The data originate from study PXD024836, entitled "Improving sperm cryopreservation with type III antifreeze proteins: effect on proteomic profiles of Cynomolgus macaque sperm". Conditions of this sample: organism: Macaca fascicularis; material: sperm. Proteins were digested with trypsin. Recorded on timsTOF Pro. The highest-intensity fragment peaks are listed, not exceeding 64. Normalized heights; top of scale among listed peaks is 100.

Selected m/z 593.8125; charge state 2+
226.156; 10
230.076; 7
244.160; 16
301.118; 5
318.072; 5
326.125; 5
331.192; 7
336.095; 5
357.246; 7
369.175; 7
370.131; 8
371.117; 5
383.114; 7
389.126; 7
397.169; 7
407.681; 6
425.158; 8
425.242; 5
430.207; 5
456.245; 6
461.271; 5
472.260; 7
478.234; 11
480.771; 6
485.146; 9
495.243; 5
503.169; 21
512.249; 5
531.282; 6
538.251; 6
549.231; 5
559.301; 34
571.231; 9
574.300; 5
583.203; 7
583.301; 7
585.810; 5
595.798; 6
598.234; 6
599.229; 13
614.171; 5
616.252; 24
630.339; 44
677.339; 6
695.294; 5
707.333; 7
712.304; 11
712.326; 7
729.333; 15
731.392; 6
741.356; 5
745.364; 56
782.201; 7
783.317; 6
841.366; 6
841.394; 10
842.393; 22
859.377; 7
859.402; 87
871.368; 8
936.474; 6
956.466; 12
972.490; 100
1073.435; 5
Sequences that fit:
- TLLNDASDLPK (secure)
Mods: none
Formula: C51H87N13O19
Error: -11.5 ppm
Measured neutral mass: 1185.610 Da
Termini: one end was not made by the enzyme
Stretches of unproven order: T1-L2, S7-D8, P10-K11
Fragment annotation:
226.156; 10 (?)
230.076; 7 (internal ND)
244.160; 16 (y2)
301.118; 5 (?)
318.072; 5 (?)
326.125; 5 (?)
331.192; 7 (?)
336.095; 5 (?)
357.246; 7 (y3)
369.175; 7 (?)
370.131; 8 (?)
371.117; 5 (?)
383.114; 7 (?)
389.126; 7 (internal DASD)
397.169; 7 (?)
407.681; 6 (?)
425.158; 8 (?)
425.242; 5 (?)
430.207; 5 (y8(2+))
456.245; 6 (?)
461.271; 5 (?)
472.260; 7 (?)
478.234; 11 (y9-NH3(2+))
480.771; 6 (?)
485.146; 9 (?)
495.243; 5 (?)
503.169; 21 (?)
512.249; 5 (?)
531.282; 6 (?)
538.251; 6 (?)
549.231; 5 (?)
559.301; 34 (y5)
571.231; 9 (?)
574.300; 5 (?)
583.203; 7 (?)
583.301; 7 (?)
585.810; 5 (?)
595.798; 6 (?)
598.234; 6 (?)
599.229; 13 (?)
614.171; 5 (?)
616.252; 24 (?)
630.339; 44 (y6)
677.339; 6 (?)
695.294; 5 (?)
707.333; 7 (?)
712.304; 11 (?)
712.326; 7 (?)
729.333; 15 (?)
731.392; 6 (?)
741.356; 5 (?)
745.364; 56 (y7)
782.201; 7 (?)
783.317; 6 (?)
841.366; 6 (?)
841.394; 10 (y8-H2O)
842.393; 22 (?)
859.377; 7 (?)
859.402; 87 (y8)
871.368; 8 (?)
936.474; 6 (?)
956.466; 12 (?)
972.490; 100 (y9)
1073.435; 5 (?)